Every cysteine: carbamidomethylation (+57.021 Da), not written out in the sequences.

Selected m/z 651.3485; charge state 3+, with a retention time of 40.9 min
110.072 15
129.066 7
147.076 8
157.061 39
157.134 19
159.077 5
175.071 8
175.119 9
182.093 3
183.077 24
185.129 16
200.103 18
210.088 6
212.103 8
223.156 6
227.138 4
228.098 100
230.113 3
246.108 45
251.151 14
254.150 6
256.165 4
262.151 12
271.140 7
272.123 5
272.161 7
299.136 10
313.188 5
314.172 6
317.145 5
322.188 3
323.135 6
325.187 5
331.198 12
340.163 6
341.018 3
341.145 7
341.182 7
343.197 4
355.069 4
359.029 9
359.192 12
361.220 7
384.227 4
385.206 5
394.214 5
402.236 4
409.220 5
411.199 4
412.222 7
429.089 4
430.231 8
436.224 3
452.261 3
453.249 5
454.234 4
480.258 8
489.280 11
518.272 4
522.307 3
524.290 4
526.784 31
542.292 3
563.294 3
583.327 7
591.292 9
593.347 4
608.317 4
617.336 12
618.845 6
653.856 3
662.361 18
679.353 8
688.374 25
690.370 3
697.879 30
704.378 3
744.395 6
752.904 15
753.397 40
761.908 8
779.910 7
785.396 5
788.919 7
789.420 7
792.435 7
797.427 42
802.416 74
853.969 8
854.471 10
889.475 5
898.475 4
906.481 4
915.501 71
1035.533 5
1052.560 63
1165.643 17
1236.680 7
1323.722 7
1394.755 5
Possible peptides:
  SSALAQASALHLNAQQVSR: very strong
PTMs: none
Formula: C81H138N28O28
Calculated monoisotopic mass: 1951.0235 Da
Share of listed intensity explained: 81%
Protein: GPI ethanolamine phosphate transferase 3, catalytic subunit (PIGO, Q8TEQ8)
Residues: 358-376
Organism: Homo sapiens
Peak identities: 110.07 is immonium H | 147.08 is a2 | 157.06 is b2-18 | 157.13 is internal AL-28 | 159.08 is internal SA | 175.07 is b2 | 175.12 is y1 | 185.13 is internal AL | 200.10 is internal AQ | 212.10 is internal ASA-18 | 223.16 is internal LH-28 | 228.10 is b3-18 | 230.11 is internal ASA | 246.11 is b3 | 251.15 is internal LH | 254.15 is internal SAL-18 | 256.17 is internal ALA | 262.15 is y2 | 271.14 is internal AQA | 272.16 is internal SAL | 313.19 is internal LAQ | 322.19 is internal ALH | 331.20 is a4 | 341.18 is b4-18 | 343.20 is internal SALA | 359.19 is b4 | 361.22 is y3 | 384.23 is internal ALAQ | 402.24 is a5 | 409.22 is internal SALH | 412.22 is b5-18 | 430.23 is b5 | 489.28 is y4 | 518.27 is y9-17(2+) | 526.78 is y9(2+) | 583.33 is y10(2+) | 617.34 is y5 | 618.85 is y11(2+) | 662.36 is y12(2+) | 688.37 is y6 | 697.88 is y13(2+) | 752.90 is y14-18(2+) | 753.40 is y14-17(2+) | 761.91 is y14(2+) | 785.40 is y7-17 | 788.92 is y15-17(2+) | 789.42 is y15-17(2+)+i | 797.43 is y15(2+) | 802.42 is y7 | 853.97 is y16(2+) | 854.47 is y16(2+)+i | 898.48 is y8-17 | 915.50 is y8 | 1035.53 is y9-17 | 1052.56 is y9 | 1165.64 is y10 | 1236.68 is y11 | 1323.72 is y12 | 1394.76 is y13

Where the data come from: Sample origin: Homo sapiens. Fragmentation method: HCD.